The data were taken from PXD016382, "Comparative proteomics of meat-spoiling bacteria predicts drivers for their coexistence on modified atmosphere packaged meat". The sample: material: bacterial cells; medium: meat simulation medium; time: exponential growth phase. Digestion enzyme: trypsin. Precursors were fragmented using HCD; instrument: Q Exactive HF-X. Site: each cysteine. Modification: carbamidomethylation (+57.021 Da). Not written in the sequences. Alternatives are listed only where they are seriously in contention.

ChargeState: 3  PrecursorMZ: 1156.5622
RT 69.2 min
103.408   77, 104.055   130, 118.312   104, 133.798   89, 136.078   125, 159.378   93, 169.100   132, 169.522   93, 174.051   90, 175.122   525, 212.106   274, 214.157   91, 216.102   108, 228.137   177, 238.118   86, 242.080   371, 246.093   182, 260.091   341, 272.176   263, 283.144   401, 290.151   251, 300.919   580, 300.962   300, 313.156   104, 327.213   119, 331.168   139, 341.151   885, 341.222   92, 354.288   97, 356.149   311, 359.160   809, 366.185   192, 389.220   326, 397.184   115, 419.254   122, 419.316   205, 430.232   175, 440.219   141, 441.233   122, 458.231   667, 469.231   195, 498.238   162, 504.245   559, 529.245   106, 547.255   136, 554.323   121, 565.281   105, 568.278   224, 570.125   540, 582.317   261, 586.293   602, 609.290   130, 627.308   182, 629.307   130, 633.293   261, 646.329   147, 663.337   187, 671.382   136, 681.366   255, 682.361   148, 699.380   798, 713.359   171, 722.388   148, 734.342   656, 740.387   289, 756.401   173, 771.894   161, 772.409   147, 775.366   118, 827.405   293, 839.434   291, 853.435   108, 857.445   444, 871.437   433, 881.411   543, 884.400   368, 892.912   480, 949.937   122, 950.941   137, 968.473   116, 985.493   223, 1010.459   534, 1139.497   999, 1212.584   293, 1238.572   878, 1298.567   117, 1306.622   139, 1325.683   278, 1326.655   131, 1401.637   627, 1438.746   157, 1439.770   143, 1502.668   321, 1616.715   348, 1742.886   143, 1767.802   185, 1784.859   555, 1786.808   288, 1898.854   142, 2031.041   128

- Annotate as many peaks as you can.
  104.055: imm M
136.078: imm Y
169.100: int PA
175.122: y1
212.106: int NP
216.102: int NT
228.137: int VQ
242.080: b3-H2O
246.093: int MN
260.091: b3
283.144: int NPA
290.151: y2
331.168: a4
341.151: b4-H2O
341.222: int VQI
356.149: int PEE
359.160: b4
389.220: y3
430.232: a5
440.219: b5-H2O
458.231: b5
504.245: y4
547.255: int PANTY
568.278: b6-H2O
582.317: int PEEIL
586.293: b6
633.293: y5
646.329: int PANTYV
671.382: a7
681.366: b7-H2O
682.361: b7-NH3
699.380: b7
713.359: int PEEILM
734.342: y6
756.401: b8
839.434: b9-H2O
857.445: b9
881.411: y7
884.400: y15-NH3^2
892.912: y15^2
949.937: y16^2
1010.459: y8
1139.497: y9
1212.584: b12
1238.572: y10
1325.683: b13
1401.637: y11
1438.746: b14
1502.668: y12
1616.715: y13
1767.802: y15-NH3
1898.854: y16

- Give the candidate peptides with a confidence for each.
  DGSVVQIGTPEEILMNPANTYVEEFTEDVDR (near certain)

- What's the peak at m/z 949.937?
  Identity of m/z 949.937: y16^2 - the last 16 residues (NPANTYVEEFTEDVDR), charge 2+.